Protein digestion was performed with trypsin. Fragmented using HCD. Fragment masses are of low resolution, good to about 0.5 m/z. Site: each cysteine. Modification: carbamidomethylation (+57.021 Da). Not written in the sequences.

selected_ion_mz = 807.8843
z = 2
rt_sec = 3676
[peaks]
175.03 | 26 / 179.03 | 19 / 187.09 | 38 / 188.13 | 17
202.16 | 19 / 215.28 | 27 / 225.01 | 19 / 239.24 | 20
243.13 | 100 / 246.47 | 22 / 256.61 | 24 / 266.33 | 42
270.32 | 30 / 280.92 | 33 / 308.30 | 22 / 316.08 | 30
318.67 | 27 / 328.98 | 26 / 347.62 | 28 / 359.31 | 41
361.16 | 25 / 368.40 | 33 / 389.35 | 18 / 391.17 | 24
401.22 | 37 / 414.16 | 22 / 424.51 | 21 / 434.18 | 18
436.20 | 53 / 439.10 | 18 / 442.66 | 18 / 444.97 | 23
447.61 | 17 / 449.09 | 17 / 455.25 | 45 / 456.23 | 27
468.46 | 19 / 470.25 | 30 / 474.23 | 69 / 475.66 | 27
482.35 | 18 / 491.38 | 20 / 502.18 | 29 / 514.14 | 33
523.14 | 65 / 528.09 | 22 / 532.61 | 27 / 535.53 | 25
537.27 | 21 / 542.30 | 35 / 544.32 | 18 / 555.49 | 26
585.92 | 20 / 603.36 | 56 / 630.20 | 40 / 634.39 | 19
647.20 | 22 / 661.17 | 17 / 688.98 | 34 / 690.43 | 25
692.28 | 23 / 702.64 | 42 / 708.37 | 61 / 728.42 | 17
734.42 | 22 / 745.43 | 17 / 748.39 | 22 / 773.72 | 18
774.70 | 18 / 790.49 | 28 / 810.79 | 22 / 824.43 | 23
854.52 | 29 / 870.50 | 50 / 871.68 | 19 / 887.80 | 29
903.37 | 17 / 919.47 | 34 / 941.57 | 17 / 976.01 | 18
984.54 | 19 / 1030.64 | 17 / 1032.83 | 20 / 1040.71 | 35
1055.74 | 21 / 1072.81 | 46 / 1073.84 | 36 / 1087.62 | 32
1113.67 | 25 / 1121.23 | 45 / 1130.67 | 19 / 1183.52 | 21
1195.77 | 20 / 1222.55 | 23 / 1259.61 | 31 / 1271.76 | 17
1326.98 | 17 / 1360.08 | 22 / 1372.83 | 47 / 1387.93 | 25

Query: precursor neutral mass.
The calculation (m/z − 1.00728) × 2 returns 1613.754 Da.

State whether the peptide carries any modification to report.
Negative.

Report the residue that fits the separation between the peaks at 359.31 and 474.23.
That is a gap of 114.92, so it matches aspartate (D) (residue mass 115.03).

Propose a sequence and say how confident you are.
1) ELGGGEDSPAEVDALR | near certain

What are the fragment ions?
175.03 y(1), 359.31 y(3), 474.23 y(4), 702.64 y(6), 870.50 y(8), 436.20 y(8)^2, 1072.81 y(10), 1372.83 y(14), 243.13 b(2), 414.16 b(5), 745.43 b(8), 270.32 y(2)-H2O, 824.43 b(9)-H2O, 215.28 a(2), 871.68 y(8)+i, 1073.84 y(10)+i